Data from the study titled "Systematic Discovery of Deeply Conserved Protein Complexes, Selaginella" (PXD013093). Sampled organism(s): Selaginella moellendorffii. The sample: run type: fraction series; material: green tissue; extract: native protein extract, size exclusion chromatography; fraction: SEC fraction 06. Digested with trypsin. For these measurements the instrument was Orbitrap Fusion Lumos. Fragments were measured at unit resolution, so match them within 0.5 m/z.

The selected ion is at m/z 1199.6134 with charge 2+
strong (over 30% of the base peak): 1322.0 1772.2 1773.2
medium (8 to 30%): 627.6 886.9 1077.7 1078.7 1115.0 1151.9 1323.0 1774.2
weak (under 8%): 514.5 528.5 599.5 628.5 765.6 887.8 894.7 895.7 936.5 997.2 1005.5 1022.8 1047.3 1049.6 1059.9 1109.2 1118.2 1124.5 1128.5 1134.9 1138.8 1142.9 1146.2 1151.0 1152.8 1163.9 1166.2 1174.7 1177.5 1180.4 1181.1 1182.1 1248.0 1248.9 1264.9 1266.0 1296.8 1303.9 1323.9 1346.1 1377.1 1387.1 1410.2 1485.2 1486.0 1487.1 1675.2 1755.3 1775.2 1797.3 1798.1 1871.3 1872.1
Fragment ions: y14 1772.2, y14 13C 1773.2, y11 1322.0, y11 13C 1323.0, y14++ 886.9, y9 1151.9, b9 1077.7, b6 627.6, b9 13C 1078.7, y18++ 1115.0, y12 1485.2, b5 528.5, b9-H2O 1059.9, y15 1871.3, y9 13C 1152.8, b12 1377.1, y8 1022.8, y11-H2O 1303.9, y13 1675.2, y10 1264.9, y15 13C 1872.1, y7 894.7, y12 13C 1486.0, b6 13C 628.5, y6 765.6, y7 13C 895.7, a6 599.5
First choice: AVIDEVPW[Trp->Kynurenin]YGLEQEYTLLQK, low, 45%; else AVIDEVPW[Trp->Kynurenin]YGIEQEYTLLQK, low, 45%